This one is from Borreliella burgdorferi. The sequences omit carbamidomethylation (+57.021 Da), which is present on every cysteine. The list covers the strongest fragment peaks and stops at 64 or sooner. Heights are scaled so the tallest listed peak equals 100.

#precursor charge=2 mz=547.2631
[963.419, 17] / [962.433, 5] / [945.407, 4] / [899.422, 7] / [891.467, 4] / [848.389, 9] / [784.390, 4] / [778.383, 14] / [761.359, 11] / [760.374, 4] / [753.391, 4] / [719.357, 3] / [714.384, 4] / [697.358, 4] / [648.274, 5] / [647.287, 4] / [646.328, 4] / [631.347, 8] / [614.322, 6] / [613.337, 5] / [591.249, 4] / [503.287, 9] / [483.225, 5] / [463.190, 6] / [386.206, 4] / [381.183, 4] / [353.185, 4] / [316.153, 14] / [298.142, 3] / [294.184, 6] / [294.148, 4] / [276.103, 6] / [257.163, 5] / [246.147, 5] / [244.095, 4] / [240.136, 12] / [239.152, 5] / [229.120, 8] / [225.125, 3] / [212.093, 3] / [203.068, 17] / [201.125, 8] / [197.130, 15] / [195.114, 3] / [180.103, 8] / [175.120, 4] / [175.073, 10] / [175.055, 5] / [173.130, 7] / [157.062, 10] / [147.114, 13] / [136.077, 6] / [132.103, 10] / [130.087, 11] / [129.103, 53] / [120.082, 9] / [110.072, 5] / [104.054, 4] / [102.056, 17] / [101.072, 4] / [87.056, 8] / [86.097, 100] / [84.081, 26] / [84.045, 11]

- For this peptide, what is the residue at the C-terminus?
  The residue is arginine (R).

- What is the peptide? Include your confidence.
  SDIM(ox)QAKER
Confidence: highly likely

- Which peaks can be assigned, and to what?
  Imm-E-H2O	84.045
Imm-K-NH3	84.081
Imm-L/I	86.097
Imm-Q	101.072
Imm-E	102.056
Imm-M	104.054
a2	175.073
y1	175.120
b2	203.068
b3-H2O	298.142
b3	316.153
y6-NH3²⁺	381.183
b4	463.190
b5	591.249
y6-CH4SO	714.384

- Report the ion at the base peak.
  That's Imm-L/I at m/z 86.097, in other words the immonium ion of leucine or isoleucine.

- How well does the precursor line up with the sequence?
  The theoretical m/z is 547.2690, which gives an error of -10.7 ppm.

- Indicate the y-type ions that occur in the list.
  y1.

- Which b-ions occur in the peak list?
  b2, b3, b4 and b5.